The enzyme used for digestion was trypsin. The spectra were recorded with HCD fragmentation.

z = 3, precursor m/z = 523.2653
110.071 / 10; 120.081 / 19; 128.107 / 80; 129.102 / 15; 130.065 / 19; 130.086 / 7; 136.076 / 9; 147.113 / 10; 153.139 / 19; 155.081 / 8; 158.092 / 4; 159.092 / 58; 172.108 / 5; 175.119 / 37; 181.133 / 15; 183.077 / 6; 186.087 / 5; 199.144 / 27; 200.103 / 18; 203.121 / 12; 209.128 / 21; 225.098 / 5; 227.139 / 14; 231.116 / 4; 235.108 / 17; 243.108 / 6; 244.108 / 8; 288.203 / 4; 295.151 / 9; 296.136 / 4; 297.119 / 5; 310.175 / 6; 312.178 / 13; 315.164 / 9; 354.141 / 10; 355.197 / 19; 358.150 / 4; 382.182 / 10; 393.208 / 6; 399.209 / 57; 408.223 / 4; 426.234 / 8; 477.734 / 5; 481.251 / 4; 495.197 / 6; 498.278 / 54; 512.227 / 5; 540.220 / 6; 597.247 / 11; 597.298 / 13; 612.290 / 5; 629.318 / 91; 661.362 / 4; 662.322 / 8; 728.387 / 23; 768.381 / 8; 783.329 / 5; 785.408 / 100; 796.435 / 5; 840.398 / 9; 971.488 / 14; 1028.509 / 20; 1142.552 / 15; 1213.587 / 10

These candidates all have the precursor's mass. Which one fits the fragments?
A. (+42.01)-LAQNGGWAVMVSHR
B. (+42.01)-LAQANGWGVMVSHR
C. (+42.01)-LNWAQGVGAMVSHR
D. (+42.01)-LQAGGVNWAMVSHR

(+42.01)-LAQANGWGVMVSHR, choice B. Matched b and y ions: 11 for A, 18 for B, 6 for C and 8 for D.

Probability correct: 0.99
Explained peaks:
- y7, 785.408
- y5, 629.318
- a1, 128.107
- W immonium, 159.092
- y3, 399.209
- y4, 498.278
- y1, 175.119
- a2, 199.144
- y6, 728.387
- b2-H2O, 209.128
- y9, 1028.509
- b3, 355.197
- int(AQ), 200.103
- y10, 1142.552
- b2, 227.139
- y8, 971.488
- b6, 597.298
- y2, 312.178
- int(VM-CO), 203.121
- y3-NH3, 382.182
- y11, 1213.587
- H immonium, 110.071
- y5++, 315.164
- y2-NH3, 295.151
- b8, 840.398
- y7-NH3, 768.381
- y12-H2O++, 662.322
- int(GW), 244.108
- b4, 426.234
- y7++, 393.208
- int(ANG), 243.108
- int(SH), 225.098
- int(AN), 186.087
- y5-NH3, 612.290
- y8-NH3++, 477.734
- int(AQ-CO), 172.108
- y4-NH3, 481.251
- y1-NH3, 158.092
- int(VM), 231.116
- b4-H2O, 408.223
- int(NGW), 358.150